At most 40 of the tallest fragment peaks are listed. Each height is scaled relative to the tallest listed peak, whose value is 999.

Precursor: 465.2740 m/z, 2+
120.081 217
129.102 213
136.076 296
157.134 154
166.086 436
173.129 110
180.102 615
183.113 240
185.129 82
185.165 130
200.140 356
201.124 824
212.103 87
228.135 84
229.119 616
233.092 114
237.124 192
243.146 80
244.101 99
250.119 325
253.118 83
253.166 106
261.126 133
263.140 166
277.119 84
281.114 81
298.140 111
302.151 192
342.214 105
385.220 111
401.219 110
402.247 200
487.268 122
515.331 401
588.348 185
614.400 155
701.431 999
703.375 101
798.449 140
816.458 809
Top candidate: IDSVIRNL - 0.99
PTMs: none
Theoretical neutral mass: 928.5342 Da
Intensity explained: 47%
Bond coverage: 6 of 7
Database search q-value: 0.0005
Precursor neutral mass: 928.533 Da
Order not fixed by the main ion series: R6-N7
Explained peaks: a2 201.124 | y2-H2O 228.135 | b2 229.119 | b3-H2O 298.140 | y6-H2O^2 342.214 | y3-NH3 385.220 | y3 402.247 | y4 515.331 | y5 614.400 | y6 701.431 | b7 798.449 | y7 816.458

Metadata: This sample is of Caenorhabditis elegans origin. The sample: strain: syp-4::ha(ie29); gfp::cosa-1(meIs8); genotype: HA-tagged SYP-4, GFP-tagged COSA-1; material: meiotic nuclei from germline; time: young adult (48 hours after L1); medium: peptone-enriched nematode growth medium with E. coli OP50; treatment: bait: anti-HA antibody (SYP-4::HA); extract: anti-HA immunoprecipitation, in-gel digestion. Digestion: chymotrypsin.